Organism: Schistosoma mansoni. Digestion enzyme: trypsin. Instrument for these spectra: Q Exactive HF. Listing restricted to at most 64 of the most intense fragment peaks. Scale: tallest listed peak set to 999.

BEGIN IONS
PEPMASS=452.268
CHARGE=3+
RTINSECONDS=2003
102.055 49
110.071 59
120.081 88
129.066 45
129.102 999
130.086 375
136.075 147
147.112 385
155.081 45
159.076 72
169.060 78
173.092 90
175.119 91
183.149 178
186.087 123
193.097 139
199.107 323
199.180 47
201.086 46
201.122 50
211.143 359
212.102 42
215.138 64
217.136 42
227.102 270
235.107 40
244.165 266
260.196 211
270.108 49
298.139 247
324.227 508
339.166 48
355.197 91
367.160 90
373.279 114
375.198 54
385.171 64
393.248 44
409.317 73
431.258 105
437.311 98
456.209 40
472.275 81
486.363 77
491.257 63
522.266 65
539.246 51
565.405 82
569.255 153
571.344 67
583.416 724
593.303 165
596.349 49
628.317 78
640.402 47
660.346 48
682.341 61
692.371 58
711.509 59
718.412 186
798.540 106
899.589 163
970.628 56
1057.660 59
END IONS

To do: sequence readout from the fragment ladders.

The neutral mass of the precursor (m/z 452.268, 3+) is 1353.782 Da.

Starting from water plus a proton (19.018), the y series reads from the C-terminus:
y1 147.112: +128.094 = K
y2 260.196: +113.084 = L/I
y3 373.279: +113.083 = L/I
y4 486.363: +113.084 = L/I
y5 583.416: +97.053 = P
y6 711.509: +128.093 = K
y7 798.540: +87.031 = S
y8 899.589: +101.049 = T
y9 970.628: +71.039 = A
y10 1057.660: +87.032 = S
Intact peptide (MH+) less the final y ion: 297.13 = an open gap

For the b series, read from the N-terminus and start from a proton (1.007):
b2 227.102: +226.095 = a mass that would fit E + P
b3 298.139: +71.037 = A
b4 385.171: +87.032 = S
b5 456.209: +71.038 = A

That gives (226.095 Da)ASATSKPLLLK; these steps do not settle the rest. L = Leu or Ile.

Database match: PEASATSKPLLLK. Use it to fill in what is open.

226.095 Da is PE, whose residues add up to 226.095.
Calculated mass 1353.787 Da; observed 1353.782 Da.

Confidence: 0.99
Labelled peaks: 147.11 y1, 260.20 y2, 373.28 y3, 486.36 y4, 583.42 y5, 711.51 y6, 798.54 y7, 899.59 y8, 970.63 y9, 1057.66 y10, 227.10 b2, 298.14 b3, 385.17 b4, 456.21 b5, 129.10 y1-H2O, 130.09 y1-NH3, 367.16 b4-H2O, 539.25 b6-H2O, 199.11 a2, 324.23 int. PLL, 437.31 int. PLLL, 102.06 imm. E
Likely co-fragmented peptide: NPVAFAER, charge 2, m/z 452.24; its peaks: 175.12 y1, 212.10 b2, 375.20 y3, 522.27 y4, 593.30 y5, 692.37 y6